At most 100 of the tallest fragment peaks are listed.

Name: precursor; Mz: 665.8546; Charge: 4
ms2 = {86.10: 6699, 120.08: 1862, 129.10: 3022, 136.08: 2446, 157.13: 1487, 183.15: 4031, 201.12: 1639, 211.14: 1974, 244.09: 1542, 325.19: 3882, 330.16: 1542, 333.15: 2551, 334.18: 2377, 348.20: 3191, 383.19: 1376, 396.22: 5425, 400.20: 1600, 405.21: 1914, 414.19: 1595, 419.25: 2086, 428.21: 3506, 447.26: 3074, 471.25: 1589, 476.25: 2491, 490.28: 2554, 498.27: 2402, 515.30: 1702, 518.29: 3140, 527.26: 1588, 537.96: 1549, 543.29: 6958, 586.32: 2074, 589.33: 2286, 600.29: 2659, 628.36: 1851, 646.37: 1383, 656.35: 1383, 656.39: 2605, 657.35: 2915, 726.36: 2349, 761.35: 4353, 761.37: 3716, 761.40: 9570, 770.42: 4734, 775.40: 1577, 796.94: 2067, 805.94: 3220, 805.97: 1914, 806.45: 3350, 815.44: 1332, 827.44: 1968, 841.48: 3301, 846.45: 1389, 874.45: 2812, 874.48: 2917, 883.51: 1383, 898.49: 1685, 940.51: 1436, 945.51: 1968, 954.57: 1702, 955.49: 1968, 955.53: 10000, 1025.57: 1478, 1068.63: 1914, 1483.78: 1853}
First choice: TLFGFQSLVQREWVAAGHPFLTR [0.90]
Molecular formula: C125H186N34O31
Calculated mass: 2659.4023 Da
Cleavages seen: 6 of 22
Organism: Homo sapiens
Measured neutral mass: 2659.389 Da
Order taken from the database: T1-Q6, L8-V14, H18-R23
Explained peaks:
ion	m/z
y6+	770.42
y7+	827.44
y8+	898.49
y16++	940.51
y17+++	656.35
b14++	846.45
y4-H2O+	518.29
y9-H2O++	476.25
y13-H2O++	761.40
immonium L/I	86.10
immonium F	120.08

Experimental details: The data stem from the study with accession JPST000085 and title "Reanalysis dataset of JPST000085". Derived from Homo sapiens. Experimental condition: strain: 585A1 induced pluripotent stem cell line; material: cells. Enzymatic digestion was performed using trypsin. Instrument: TripleTOF 5600.